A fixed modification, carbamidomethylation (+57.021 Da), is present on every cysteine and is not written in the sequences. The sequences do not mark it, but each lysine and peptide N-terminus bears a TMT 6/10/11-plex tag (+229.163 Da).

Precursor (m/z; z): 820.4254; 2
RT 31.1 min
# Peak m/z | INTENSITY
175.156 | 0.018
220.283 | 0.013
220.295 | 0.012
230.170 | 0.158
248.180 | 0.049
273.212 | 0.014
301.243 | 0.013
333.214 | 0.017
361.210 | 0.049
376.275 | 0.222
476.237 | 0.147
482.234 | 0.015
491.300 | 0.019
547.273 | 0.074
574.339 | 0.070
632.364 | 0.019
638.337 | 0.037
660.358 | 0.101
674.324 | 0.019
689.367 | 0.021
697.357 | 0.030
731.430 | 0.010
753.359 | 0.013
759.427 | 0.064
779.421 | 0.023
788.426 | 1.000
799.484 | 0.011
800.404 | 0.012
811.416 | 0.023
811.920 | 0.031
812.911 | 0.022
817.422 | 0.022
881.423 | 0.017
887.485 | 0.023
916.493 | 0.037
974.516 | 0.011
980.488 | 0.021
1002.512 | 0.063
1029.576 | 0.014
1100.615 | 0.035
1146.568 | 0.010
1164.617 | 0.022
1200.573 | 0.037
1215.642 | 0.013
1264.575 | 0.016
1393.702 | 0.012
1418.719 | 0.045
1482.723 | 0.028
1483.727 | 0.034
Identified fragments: 376.275 y(1); 491.300 y(2); 638.337 y(3); 753.359 y(4); 881.423 y(5); 980.488 y(6); 1164.617 y(8); 361.210 b(1); 476.237 b(2); 547.273 b(3); 660.358 b(4); 759.427 b(5); 887.485 b(6); 1002.512 b(7); 1264.575 b(9); 574.339 y(3)-CH4SO; 689.367 y(4)-CH4SO; 817.422 y(5)-CH4SO; 916.493 y(6)-CH4SO; 482.234 y(6)-NH3++; 1029.576 y(7)-CH4SO; 1100.615 y(8)-CH4SO; 1215.642 y(9)-CH4SO; 1200.573 b(9)-CH4SO; 333.214 a(1); 632.364 a(4); 731.430 a(5); 974.516 a(7); 788.426 precursor-CH4SO++; 811.416 precursor-H2O++; 230.170 whole tag; 811.920 precursor-H2O++ M+1
Best match: MDAIVQDM[Oxidation]DK [0.99]
Modifications: oxidation on M8 | Elemental formula: C63[13C]8H120N14[15N]2O23S2 | Monoisotopic mass: 1638.8363 Da | Error: -0.0 ppm | Intensity explained: 87% | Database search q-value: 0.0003 | Precursor neutral mass: 1638.836 Da | Stretches of unproven order: none

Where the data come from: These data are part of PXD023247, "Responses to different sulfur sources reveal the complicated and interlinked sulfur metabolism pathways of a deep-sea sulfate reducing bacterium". Species sampled: Oceanidesulfovibrio marinus. Recorded for this sample: run type: fraction series; strain: CS1; material: cells. The peptides result from digestion with trypsin. The mass spectrometer used was Q Exactive Plus, with HCD as the fragmentation method.